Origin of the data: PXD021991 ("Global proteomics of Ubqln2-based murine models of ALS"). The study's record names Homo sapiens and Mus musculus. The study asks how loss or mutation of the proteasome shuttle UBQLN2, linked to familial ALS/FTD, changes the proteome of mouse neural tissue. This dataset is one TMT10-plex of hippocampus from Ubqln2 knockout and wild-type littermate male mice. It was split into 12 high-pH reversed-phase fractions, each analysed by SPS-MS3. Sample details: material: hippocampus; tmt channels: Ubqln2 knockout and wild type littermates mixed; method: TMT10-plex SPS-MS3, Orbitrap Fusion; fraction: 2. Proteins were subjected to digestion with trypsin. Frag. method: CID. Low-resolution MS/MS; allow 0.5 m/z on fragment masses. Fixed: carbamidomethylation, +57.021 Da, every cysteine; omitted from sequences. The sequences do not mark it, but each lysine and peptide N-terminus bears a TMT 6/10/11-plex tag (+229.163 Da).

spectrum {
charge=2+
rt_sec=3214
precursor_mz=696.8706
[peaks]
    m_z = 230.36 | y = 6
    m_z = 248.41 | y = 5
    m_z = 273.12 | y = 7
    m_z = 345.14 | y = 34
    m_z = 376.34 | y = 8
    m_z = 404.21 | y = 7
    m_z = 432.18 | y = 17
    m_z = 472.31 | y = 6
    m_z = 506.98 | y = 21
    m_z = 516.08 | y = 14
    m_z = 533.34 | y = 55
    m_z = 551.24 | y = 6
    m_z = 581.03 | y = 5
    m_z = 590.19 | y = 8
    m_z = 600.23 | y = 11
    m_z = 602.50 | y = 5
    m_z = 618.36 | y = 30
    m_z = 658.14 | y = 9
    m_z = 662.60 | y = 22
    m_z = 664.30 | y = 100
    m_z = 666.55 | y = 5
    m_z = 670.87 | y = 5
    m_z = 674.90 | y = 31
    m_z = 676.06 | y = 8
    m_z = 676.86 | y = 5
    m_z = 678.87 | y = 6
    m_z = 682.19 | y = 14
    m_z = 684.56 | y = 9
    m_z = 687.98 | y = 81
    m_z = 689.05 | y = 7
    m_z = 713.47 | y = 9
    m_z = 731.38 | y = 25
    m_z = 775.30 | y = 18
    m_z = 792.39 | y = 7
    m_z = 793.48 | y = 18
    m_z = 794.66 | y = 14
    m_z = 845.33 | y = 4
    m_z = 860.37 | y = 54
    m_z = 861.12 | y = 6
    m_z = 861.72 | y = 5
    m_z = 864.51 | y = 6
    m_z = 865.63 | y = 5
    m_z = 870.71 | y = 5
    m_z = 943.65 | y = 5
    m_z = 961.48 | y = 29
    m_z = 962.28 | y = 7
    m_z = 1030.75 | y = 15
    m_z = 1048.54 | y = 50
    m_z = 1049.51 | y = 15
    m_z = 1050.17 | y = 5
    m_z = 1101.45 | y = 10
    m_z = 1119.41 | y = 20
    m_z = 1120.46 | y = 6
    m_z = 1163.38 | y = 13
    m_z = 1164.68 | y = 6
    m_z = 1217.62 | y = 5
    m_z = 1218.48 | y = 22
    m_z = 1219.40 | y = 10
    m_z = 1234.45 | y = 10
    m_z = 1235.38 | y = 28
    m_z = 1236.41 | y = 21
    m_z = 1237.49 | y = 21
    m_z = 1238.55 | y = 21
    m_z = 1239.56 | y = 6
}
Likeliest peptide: DSWLETSAVR
How sure: secure
PTMs: only the fixed ones
Molecular formula: C58[13C]4H98N15[15N]O20
Calculated mass: 1391.7248 Da
Error: +1.3 ppm
Cleavages seen: 6 of 9
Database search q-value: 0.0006
Taxon: Mus musculus
Precursor neutral mass: 1391.727 Da
Annotation:
- 345.14: y3 or b1
- 404.21: a2
- 432.18: y4 or b2
- 533.34: y5
- 590.19: a3
- 600.23: b3-H2O
- 618.36: b3
- 687.98: parent-H2O++
- 713.47: b4-H2O
- 731.38: b4
- 775.30: y7
- 860.37: b5
- 961.48: y8 or b6
- 1048.54: y9
- 1049.51: y9 isotope
- 1101.45: b8-H2O
- 1119.41: b8
- 1120.46: b8 isotope
- 1218.48: b9
- 1219.40: b9 isotope